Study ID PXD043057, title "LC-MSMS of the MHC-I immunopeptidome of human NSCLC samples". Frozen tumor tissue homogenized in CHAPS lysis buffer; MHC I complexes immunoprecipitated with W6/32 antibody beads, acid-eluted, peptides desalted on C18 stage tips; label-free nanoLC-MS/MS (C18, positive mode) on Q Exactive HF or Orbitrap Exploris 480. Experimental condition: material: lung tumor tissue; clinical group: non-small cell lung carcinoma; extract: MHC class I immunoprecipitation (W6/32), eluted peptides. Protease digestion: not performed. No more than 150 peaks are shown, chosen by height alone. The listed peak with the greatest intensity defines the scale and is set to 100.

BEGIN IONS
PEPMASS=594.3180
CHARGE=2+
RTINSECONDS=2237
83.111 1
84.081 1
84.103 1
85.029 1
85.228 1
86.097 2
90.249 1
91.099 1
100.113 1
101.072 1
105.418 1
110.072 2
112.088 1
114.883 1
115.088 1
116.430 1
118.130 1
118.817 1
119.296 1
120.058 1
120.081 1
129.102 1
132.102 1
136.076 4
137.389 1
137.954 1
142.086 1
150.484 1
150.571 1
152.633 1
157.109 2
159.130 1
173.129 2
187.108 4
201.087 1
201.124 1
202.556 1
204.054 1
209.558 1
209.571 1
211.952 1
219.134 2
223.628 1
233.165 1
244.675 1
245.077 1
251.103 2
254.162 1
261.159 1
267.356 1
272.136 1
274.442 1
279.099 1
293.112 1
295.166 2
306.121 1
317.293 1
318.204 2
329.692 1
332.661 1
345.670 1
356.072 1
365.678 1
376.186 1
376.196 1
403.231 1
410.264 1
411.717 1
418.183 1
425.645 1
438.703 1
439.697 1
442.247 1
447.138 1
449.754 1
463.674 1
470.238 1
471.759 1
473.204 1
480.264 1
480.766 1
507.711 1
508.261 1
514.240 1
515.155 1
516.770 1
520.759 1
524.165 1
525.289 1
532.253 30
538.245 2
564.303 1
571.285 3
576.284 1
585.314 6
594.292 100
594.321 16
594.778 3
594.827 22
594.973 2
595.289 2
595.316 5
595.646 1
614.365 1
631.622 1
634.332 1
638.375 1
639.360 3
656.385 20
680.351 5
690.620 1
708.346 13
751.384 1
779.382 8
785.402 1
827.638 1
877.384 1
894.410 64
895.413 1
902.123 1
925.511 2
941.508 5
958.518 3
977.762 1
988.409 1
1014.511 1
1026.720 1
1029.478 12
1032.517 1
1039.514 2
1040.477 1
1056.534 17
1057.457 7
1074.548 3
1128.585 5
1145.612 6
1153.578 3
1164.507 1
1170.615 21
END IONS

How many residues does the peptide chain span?
9 amino acid residues.

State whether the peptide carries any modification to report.
No modification to report.

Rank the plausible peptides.
RPYDPRRDL (very strong, 99%)

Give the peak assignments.
* 86.097 = L/I immonium
* 112.088 = R-NH3 immonium
* 132.102 = y1+
* 136.076 = Y immonium
* 254.162 = b2+
* 403.231 = y3+
* 410.264 = int. PRR
* 473.204 = int. PYDP
* 514.240 = b4-H2O+
* 525.289 = int. DPRR
* 532.253 = b4+
* 585.314 = prec-H2O++
* 594.321 = prec++
* 594.827 = prec++ 13C
* 638.375 = y5-H2O+
* 639.360 = y5-NH3+
* 656.385 = y5+
* 785.402 = b6+
* 941.508 = b7+
* 1014.511 = y8-NH3+
* 1039.514 = b8-NH3+
* 1056.534 = b8+
Another precursor seems to contribute: RPSETHADYL, charge 2, m/z 594.79; its peaks: y2+ 295.166, b4+ 470.238, b5+ 571.285, b6+ 708.346, b7+ 779.382, b8+ 894.410